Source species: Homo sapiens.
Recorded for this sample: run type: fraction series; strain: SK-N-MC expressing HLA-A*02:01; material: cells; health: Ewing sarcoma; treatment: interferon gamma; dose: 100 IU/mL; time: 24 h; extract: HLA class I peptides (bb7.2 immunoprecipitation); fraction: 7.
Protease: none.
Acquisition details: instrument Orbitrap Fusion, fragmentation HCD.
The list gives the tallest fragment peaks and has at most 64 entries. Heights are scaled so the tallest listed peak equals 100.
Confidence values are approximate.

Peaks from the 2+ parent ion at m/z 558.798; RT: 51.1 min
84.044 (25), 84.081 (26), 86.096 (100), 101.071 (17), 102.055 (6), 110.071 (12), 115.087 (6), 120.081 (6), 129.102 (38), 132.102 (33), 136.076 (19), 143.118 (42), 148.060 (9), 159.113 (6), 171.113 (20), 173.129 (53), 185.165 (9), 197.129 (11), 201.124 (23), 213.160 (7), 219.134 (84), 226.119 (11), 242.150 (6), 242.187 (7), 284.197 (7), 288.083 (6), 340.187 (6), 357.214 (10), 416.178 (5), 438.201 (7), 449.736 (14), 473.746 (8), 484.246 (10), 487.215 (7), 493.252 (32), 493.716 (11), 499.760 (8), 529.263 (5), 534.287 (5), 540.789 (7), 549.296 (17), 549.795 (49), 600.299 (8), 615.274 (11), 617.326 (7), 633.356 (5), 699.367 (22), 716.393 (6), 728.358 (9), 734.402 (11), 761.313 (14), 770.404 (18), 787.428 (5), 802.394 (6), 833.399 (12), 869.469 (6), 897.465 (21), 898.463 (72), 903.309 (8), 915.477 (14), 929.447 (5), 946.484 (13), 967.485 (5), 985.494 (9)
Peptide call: GLLKDGDAQSL
Est. probability: 99%
Modifications: none | Calculated mass: 1115.5823 Da | Bonds covered: 6 of 10 | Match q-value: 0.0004 | Protein: Ubiquitin carboxyl-terminal hydrolase 15 (USP15, Q9Y4E8) | Position in protein: 69-79 | Order not fixed by the main ion series: G1-L2, K4-D7
Annotation:
imm Q-NH3	84.044
imm K-NH3	84.081
imm L/I	86.096
imm Q	101.071
y1	132.102
a2	143.118
b2	171.113
y2-H2O	201.124
y2	219.134
internal-LK	242.187
b3	284.197
internal-DGD	288.083
internal-LKD	357.214
internal-KDGD	416.178
b9++	449.736
y9++	473.746
b10-H2O++	484.246
b10++	493.252
precursor-H2O++	549.795
b7	699.367
b8	770.404
y8	833.399
b9	898.463
y9	946.484
b10-H2O	967.485
b10	985.494